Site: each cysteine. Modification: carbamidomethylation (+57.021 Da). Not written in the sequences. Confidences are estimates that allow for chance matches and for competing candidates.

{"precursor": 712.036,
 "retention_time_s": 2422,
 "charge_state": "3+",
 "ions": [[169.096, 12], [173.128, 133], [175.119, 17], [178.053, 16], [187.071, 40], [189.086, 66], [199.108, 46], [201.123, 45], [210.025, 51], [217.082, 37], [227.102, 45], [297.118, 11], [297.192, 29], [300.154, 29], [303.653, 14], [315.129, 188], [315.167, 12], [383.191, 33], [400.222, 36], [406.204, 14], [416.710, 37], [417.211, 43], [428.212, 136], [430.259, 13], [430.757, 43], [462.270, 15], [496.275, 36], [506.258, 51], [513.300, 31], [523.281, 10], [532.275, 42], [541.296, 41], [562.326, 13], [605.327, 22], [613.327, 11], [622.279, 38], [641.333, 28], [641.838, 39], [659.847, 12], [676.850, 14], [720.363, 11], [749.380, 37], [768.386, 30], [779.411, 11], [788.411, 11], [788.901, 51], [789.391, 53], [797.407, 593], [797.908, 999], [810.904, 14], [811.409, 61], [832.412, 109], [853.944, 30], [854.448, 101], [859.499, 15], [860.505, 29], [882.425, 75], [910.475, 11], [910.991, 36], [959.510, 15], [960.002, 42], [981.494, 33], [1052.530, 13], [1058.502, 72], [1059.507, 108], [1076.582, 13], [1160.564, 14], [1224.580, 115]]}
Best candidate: GEQLLPGSAGPSTGASAPRPQR (good, 90%)
Theoretical neutral mass: 2133.0927 Da; Share of listed intensity explained: 53%; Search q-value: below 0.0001; Measured neutral mass: 2133.086 Da
Ions assigned: 175.119 y1; 187.071 b2; 297.118 b3-H2O; 315.129 b3; 428.212 b4; 513.300 a5; 523.281 b5-H2O; 541.296 b5; 641.333 y13 2+; 641.838 y13 2+ iso1; 676.850 y14 2+; 720.363 y15 2+; 788.411 y17-H2O 2+; 788.901 y17-NH3 2+; 797.407 y17 2+; 797.908 y17 2+ iso1; 853.944 y18 2+; 910.475 b10
Further peaks fit a co-eluting peptide: TVGDAVNYVSANSK (2+, m/z 712.85): 201.123 b2; 506.258 y5; 605.327 y6; 768.386 y7; 882.425 y8; 981.494 y9; 1052.530 y10; 1224.580 y12

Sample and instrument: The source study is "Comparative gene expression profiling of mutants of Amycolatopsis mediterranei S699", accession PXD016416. Sample species: Amycolatopsis mediterranei S699. Recorded for this sample: material: cells. For digestion, trypsin was used. What were the spectra measured on? Q Exactive.